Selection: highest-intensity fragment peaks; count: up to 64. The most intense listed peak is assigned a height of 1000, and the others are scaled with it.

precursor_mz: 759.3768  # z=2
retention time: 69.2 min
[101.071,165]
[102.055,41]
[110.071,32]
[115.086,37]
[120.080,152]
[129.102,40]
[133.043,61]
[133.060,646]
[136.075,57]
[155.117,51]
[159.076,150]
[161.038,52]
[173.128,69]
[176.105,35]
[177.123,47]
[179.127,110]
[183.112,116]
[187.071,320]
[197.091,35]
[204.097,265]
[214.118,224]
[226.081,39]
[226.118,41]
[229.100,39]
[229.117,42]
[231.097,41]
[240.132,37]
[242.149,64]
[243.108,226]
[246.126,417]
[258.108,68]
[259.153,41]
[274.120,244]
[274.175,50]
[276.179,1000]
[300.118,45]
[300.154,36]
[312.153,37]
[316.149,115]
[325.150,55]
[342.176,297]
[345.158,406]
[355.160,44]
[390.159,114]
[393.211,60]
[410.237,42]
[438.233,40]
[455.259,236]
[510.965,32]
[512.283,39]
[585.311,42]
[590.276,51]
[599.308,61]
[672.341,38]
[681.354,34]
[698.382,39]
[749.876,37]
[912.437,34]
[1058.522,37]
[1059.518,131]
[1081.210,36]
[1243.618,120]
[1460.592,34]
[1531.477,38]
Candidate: VNQIGSVTESIDAAN
Certainty: high
Formula: C62H104N18O26
Explained intensity: 41%
Bond coverage: 11 of 14
Specificity: one end was not made by the enzyme
Identified fragments:
- imm(Q), 101.071
- imm(E), 102.055
- y1, 133.060
- y2-NH3, 187.071
- b2-NH3, 197.091
- y2, 204.097
- b2, 214.118
- y3-NH3, 258.108
- internal IDA, 300.154
- internal SID, 316.149
- b3-NH3, 325.150
- b3, 342.176
- y4, 390.159
- b4-NH3, 438.233
- b4, 455.259
- b5, 512.283
- y6, 590.276
- b6, 599.308
- b7-NH3, 681.354
- b7, 698.382
- b12, 1243.618

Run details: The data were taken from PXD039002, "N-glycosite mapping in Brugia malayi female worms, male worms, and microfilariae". Biological source: Brugia malayi. Conditions of this sample: material: whole worms; time: adult female; treatment: PNGase F deglycosylation in 18O water; extract: total tryptic peptides (no enrichment). Digestion protease: trypsin. Mass spectrometer Q Exactive, fragmentation HCD.